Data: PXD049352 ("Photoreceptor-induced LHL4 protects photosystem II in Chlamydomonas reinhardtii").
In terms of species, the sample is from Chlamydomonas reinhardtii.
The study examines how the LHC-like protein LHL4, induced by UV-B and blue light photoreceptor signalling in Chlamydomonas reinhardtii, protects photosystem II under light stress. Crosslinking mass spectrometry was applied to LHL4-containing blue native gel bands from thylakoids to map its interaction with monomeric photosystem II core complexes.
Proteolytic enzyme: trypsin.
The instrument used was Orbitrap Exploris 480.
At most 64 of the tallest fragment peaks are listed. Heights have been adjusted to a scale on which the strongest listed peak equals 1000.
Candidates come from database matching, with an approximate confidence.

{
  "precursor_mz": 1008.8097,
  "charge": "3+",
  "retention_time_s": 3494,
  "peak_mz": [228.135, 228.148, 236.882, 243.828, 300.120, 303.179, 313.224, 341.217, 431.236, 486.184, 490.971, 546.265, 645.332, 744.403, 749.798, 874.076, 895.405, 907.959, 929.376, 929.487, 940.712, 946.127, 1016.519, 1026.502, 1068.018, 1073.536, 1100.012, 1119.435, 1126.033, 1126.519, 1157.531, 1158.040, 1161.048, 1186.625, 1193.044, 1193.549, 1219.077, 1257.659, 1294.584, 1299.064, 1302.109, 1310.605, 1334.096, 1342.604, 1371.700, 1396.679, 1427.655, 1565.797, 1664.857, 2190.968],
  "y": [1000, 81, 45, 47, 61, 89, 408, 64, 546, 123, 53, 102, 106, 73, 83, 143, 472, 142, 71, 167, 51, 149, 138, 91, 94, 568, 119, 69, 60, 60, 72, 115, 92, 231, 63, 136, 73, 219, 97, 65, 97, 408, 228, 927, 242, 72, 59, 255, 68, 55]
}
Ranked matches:
* AVGLPSDADM(+15.99)GNSEVGHNALGSGQVVDQGAR | 99%
Modifications: oxidation on M10 | Formula: C122H198N40O48S | Monoisotopic mass: 3023.4003 Da | Cleavages seen: 20 of 30 | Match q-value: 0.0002 | Measured neutral mass: 3023.407 Da | Order not shown by the fragments: A1-V2, P5-D7, G11-E14, G16-H17, G23-Q24, G29-R31
What each peak is: 228.135 (b(3)); 1342.604 (y(27)++); 1073.536 (y(11)); 431.236 (y(4)); 1310.605 (y(27)-CH4SO++); 313.224 (a(4)); 1565.797 (y(16)); 1371.700 (y(14)); 1186.625 (y(12)); 1334.096 (y(27)-NH3++); 1257.659 (y(13)); 929.487 (y(9)); 1016.519 (y(10)); 1193.549 (y(24)++ M+1); 486.184 (internal-PSDAD); 1100.012 (y(22)++); 1158.040 (y(23)++ M+1); 645.332 (y(6)); 546.265 (y(5)); 1068.018 (y(22)-CH4SO++); 1161.048 (y(24)-CH4SO++); 1026.502 (y(21)++); 303.179 (y(3)); 228.148 (y(2)-H2O); 744.403 (y(7)); 1157.531 (y(23)++); 1664.857 (y(17)); 341.217 (b(4)); 1193.044 (y(24)++); 300.120 (internal-PSD); 1427.655 (y(29)++)